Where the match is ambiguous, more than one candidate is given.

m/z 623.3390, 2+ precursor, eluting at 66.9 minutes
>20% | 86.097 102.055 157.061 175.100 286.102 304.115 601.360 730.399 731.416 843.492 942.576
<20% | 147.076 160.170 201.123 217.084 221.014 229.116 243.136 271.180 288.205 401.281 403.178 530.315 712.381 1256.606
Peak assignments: 288.205 y2, 401.281 y3, 601.360 y5, 730.399 y6, 843.492 y7, 942.576 y8, 304.115 b3, 403.178 b4, 271.180 y2-NH3, 712.381 y6-H2O, 157.061 b2-H2O, 286.102 b3-H2O, 147.076 a2, 201.123 int(EV-CO), 229.116 int(EV), 86.097 immonium L/I, 102.055 immonium E
First choice: SSEVLEAEILR
Probability: 0.99
Theoretical neutral mass: 1244.6612 Da; Share of listed intensity explained: 82%; Bond coverage: 6 of 10; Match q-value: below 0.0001; Protein match: Pyrrolidone-carboxylate peptidase (pcp, Q04L55); Residues: 47-57; Neutral mass: 1244.663 Da; Order taken from the database: S1-E3, A7-E8, L10-R11

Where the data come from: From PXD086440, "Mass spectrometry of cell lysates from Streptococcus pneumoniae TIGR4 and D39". Species in the dataset: Streptococcus pneumoniae TIGR4 and Streptococcus pneumoniae D39. enzyme=trypsin. Mass spectrometer used: Q Exactive HF.